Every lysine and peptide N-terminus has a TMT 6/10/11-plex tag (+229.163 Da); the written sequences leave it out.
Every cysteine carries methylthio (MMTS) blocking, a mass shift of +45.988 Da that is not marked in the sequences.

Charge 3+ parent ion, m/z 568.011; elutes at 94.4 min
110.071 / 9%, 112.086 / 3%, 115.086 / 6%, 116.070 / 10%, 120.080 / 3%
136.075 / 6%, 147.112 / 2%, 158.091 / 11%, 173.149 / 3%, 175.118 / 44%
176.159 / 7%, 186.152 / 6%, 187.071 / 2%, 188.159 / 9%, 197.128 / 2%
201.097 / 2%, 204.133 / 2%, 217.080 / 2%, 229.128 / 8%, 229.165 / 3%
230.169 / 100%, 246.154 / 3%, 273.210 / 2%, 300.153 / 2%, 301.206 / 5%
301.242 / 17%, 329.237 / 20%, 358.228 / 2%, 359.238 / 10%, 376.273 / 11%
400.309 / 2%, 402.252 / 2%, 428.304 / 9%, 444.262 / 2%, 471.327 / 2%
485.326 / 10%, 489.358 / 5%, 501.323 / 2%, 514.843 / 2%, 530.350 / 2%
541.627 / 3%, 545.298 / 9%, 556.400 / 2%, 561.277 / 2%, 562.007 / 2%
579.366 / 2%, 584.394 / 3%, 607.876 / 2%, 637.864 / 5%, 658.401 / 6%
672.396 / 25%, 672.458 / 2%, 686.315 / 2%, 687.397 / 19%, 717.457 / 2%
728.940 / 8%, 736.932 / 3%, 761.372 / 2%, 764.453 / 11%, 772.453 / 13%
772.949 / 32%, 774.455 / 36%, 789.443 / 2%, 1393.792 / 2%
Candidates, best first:
  VVGVKSEGEIAR | almost certain
Theoretical neutral mass: 1701.0191 Da
Matched intensity: 61%
Backbone bonds with an ion: 11 of 11
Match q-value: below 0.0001
Measured neutral mass: 1701.011 Da
Order taken from the database: none
Fragment matches: 230.17 -> tag ion, 175.12 -> y1, 672.40 -> b9++, 329.24 -> b1, 687.40 -> y11++, 301.24 -> a1, 158.09 -> y1-NH3, 764.45 -> b11++, 485.33 -> b3, 359.24 -> y3, 545.30 -> y5, 428.30 -> b2, 229.13 -> y2-NH3, 728.94 -> b10++, 637.86 -> y10++, 112.09 -> Imm-R-NH3, 246.15 -> y2, 584.39 -> b4, 607.88 -> b8++, 556.40 -> a4, 471.33 -> b5++, 579.37 -> b7++, 217.08 -> SE internal, 514.84 -> b6++, 761.37 -> y7, 400.31 -> a2, 562.01 -> p-H2O+++, 300.15 -> GEI internal, 187.07 -> EG internal

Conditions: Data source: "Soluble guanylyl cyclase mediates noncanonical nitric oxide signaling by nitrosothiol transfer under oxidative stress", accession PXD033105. Species in the dataset: Mus musculus and Rattus norvegicus. Digestion of the proteins employed trypsin. MS used: Q Exactive HF.